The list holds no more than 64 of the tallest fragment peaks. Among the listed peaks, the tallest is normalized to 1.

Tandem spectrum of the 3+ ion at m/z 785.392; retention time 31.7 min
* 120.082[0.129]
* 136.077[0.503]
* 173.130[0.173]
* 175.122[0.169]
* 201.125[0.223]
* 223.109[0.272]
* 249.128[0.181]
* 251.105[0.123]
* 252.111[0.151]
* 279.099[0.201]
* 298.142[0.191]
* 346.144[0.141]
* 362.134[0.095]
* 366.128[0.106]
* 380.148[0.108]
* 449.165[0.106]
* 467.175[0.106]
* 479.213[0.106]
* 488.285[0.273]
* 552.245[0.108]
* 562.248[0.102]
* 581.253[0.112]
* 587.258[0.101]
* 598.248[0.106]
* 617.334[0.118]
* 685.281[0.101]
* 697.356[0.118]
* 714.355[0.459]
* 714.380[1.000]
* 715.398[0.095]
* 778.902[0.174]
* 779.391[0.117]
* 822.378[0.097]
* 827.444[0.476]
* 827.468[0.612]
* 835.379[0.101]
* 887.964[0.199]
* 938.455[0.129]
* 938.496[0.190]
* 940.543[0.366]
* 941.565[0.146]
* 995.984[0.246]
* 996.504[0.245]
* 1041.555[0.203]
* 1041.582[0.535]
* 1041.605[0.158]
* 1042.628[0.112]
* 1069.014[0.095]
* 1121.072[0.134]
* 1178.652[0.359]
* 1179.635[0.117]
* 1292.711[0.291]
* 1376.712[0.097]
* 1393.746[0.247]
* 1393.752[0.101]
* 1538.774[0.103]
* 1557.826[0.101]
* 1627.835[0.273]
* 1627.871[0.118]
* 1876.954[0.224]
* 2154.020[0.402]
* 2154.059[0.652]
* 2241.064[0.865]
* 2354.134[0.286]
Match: ISYDTFAYTNHTILPEALER, very high
Mods: none
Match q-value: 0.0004
Fragment ions: 120.082 -> imm F, 136.077 -> imm Y, 173.130 -> a2+, 201.125 -> b2+, 223.109 -> SY-CO internal, 251.105 -> SY internal, 252.111 -> NH internal, 279.099 -> YD internal, 298.142 -> PEA internal, 362.134 -> YDT-H2O internal, 366.128 -> SYD internal, 380.148 -> YDT internal, 479.213 -> b4+, 488.285 -> y4+, 562.248 -> b5-H2O+, 617.334 -> y5+, 697.356 -> y6-NH3+, 714.380 -> y6+, 778.902 -> y13++, 779.391 -> precursor-H2O+++, 827.468 -> y7+, 887.964 -> y15++, 938.496 -> y16++, 940.543 -> y8+, 995.984 -> y17++, 1041.605 -> y9+, 1069.014 -> y18-NH3++, 1178.652 -> y10+, 1292.711 -> y11+, 1376.712 -> y12-NH3+, 1393.746 -> y12+, 1538.774 -> y13-H2O+, 1627.835 -> y14+, 2154.059 -> y18+, 2241.064 -> y19+

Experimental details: Material from Taenia hydatigena was analysed. Cyst parts ground in liquid nitrogen with protease inhibitors, centrifuged, filtered; SDS-PAGE, gel bands in-gel digested; nanoLC-MS/MS on LTQ Orbitrap Velos, DDA top 8, HCD; Mascot search against Taenia solium database, iBAQ label-free quantification. Proteins were digested with trypsin.